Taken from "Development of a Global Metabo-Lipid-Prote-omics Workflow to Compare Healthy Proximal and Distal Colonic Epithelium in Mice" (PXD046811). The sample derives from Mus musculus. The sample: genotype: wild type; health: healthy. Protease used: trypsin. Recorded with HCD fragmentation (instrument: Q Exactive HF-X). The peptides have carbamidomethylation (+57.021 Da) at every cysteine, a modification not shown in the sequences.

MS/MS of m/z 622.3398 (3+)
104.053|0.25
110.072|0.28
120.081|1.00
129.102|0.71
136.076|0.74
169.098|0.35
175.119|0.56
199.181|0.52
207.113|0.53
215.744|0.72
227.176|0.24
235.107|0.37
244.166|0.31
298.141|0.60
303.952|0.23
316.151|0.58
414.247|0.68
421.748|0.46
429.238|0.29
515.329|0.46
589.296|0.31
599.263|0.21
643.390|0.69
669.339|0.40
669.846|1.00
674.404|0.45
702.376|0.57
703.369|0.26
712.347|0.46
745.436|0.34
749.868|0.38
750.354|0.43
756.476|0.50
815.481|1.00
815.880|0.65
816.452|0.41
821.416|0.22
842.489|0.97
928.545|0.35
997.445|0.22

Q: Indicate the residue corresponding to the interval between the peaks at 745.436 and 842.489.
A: The spacing of 97.053 matches proline (P), whose residue mass is 97.053.

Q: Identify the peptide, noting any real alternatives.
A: TCHSLLPLTPAFLPAAR 0.99

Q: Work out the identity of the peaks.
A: {"110.072": "Imm-H", "120.081": "Imm-F", "175.119": "y1", "414.247": "y4", "421.748": "y8(2+)", "599.263": "b5", "669.846": "b12(2+)", "674.404": "y6", "712.347": "b6", "745.436": "y7", "842.489": "y8"}
Likely co-fragmented peptide: DSLIIIDELGR (2+, m/z 622.35): b3 316.151, b4 429.238, y5 589.296, y6 702.376, y8 928.545